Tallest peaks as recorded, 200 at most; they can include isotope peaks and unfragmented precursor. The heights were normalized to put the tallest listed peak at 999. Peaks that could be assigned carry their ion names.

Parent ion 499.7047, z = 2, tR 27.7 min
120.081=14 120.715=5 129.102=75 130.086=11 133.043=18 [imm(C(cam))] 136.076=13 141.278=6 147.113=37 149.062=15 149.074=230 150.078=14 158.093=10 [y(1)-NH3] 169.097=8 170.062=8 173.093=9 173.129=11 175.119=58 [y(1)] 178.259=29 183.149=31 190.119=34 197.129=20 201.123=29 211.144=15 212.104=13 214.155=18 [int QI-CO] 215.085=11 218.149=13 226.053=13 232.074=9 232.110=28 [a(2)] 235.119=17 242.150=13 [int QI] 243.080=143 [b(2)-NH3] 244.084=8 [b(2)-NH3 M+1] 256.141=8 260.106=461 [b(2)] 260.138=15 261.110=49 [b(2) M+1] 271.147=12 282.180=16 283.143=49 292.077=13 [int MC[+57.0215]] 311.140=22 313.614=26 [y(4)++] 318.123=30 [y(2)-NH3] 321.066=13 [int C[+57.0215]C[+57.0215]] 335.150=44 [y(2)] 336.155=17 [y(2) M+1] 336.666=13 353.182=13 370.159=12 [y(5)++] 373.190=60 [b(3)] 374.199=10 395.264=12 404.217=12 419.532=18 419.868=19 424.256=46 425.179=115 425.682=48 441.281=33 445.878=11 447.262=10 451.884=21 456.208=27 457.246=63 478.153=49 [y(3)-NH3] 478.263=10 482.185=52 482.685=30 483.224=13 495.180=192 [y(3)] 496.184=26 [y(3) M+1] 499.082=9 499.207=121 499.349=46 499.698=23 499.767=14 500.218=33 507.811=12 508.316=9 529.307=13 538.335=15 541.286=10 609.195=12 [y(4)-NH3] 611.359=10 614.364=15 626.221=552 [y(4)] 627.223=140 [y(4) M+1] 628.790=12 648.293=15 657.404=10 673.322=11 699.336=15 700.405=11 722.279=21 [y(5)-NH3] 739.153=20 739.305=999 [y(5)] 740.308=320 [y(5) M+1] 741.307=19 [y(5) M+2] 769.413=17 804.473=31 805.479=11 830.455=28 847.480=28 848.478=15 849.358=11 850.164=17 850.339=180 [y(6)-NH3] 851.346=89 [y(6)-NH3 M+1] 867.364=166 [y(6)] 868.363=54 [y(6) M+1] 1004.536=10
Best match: MQIMC[+57.0215]C[+57.0215]R
Confidence in the match: 0.99
Modified residues: carbamidomethylation on C5 and carbamidomethylation on C6
Elemental formula: C37H67N13O11S4
Monoisotopic mass: 997.3966 Da
Explained intensity: 66%
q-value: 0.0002
Source protein: Acrosomal protein SP-10 (Acrv1, P50289)
Position in protein: 247-253
Species: Mus musculus

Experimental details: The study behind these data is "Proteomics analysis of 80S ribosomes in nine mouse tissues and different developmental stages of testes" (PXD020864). The sample was taken from Mus musculus. 80S monosomes isolated; proteins extracted in urea buffer, trypsin digested, desalted on tC18 Sep-Pak; nanoLC (Easy-nLC 1200, PepMap C18 trap and 25 cm analytical column) coupled to Orbitrap Fusion Lumos. The sample: material: testis; time: adult; extract: 80S ribosome (monosome) proteins. Enzyme: trypsin. Fragment spectra were generated by HCD and measured on Orbitrap Fusion Lumos.